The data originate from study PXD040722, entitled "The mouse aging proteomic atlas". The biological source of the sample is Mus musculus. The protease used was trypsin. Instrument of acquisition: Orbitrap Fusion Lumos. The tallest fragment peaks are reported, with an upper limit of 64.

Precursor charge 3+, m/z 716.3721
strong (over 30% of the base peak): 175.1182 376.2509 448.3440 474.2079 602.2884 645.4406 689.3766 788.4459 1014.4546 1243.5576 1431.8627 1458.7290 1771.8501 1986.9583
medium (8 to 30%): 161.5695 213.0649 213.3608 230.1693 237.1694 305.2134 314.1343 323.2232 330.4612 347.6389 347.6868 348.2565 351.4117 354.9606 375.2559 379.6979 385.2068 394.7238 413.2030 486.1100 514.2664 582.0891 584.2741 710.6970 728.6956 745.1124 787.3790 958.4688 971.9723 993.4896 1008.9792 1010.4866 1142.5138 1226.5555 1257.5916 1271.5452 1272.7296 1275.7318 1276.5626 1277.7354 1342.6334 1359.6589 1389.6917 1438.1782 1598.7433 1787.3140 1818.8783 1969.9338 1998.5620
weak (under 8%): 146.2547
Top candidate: [TMTpro]-APTDVVTQGSERPQSDR
Estimated confidence: 90%
Modifications: a TMTpro tag on the N-terminus
Formula: C82[13C]7H148N26[15N]2O33
Monoisotopic mass: 2146.0939 Da
Explained intensity: 47%
Cleavages seen: 7 of 16
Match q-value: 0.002
Taxon: Mus musculus
Observed mass: 2146.094 Da
Residues whose order the peaks leave open: P2-T3, V6-E11, P13-D16
Matched peaks:
* 175.12 = y1
* 305.21 = whole tag
* 314.13 = int(PTD)
* 348.26 = a1
* 376.25 = b1
* 379.70 = y6 2+
* 413.20 = int(PTDV)
* 584.27 = y5-H2O
* 602.29 = y5
* 689.38 = b4
* 710.70 = parent-NH3 3+
* 787.38 = y14 2+
* 788.45 = b5
* 1014.45 = y9-NH3
* 1142.51 = y10-NH3
* 1243.56 = y11-NH3
* 1342.63 = y12-NH3
* 1359.66 = y12
* 1458.73 = y13
* 1771.85 = y16